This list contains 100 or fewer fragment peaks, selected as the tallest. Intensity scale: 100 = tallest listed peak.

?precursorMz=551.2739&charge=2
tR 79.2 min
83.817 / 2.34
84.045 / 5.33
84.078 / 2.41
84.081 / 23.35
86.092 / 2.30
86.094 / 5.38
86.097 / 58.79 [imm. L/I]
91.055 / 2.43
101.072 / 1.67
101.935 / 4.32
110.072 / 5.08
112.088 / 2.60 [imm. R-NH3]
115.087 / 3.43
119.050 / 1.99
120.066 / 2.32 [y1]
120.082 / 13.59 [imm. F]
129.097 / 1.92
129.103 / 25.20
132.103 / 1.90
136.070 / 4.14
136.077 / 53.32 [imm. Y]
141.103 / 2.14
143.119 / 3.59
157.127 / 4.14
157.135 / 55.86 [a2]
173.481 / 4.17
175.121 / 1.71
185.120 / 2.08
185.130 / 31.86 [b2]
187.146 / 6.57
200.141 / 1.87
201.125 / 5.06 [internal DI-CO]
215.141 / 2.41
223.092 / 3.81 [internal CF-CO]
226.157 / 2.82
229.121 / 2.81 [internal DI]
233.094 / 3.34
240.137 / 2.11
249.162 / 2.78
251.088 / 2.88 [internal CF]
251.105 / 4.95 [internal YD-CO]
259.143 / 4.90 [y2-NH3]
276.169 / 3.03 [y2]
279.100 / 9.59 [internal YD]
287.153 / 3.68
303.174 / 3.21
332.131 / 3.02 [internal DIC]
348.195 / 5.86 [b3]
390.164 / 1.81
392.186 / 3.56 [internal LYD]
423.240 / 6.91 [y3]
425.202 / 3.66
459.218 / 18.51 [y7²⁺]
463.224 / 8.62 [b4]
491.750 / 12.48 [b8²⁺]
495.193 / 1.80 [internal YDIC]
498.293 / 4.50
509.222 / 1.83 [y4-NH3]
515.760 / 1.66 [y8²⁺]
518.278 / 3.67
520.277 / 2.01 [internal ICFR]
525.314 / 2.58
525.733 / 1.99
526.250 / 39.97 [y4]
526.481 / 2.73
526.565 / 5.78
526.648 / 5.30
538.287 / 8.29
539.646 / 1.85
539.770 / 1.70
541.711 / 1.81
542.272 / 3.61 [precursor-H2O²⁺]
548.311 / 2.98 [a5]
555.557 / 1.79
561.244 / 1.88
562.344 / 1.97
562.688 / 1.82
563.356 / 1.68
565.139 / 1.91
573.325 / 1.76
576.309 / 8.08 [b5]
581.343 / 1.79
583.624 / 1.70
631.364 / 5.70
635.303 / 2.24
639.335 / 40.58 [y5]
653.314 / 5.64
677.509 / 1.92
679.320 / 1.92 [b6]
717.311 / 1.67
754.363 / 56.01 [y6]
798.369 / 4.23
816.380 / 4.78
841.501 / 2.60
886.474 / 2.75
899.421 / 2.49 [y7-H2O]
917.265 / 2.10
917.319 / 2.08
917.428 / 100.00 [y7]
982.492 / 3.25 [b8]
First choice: ALYDICFRT
Match confidence: 99%
PTMs: none
Formula: C50H76N12O14S
Error: +0.7 ppm
Explained intensity: 71%
Backbone bonds with an ion: 8 of 8
Measured neutral mass: 1100.533 Da

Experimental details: Material from Homo sapiens was analysed. Conditions of this sample: run type: fraction series; strain: SK-N-MC expressing HLA-A*02:01; material: cells; health: Ewing sarcoma; treatment: interferon gamma; dose: 100 IU/mL; time: 24 h; extract: HLA class I peptides (bb7.2 immunoprecipitation); fraction: 6. No protease was added before measurement. Acquisition: HCD on Orbitrap Fusion.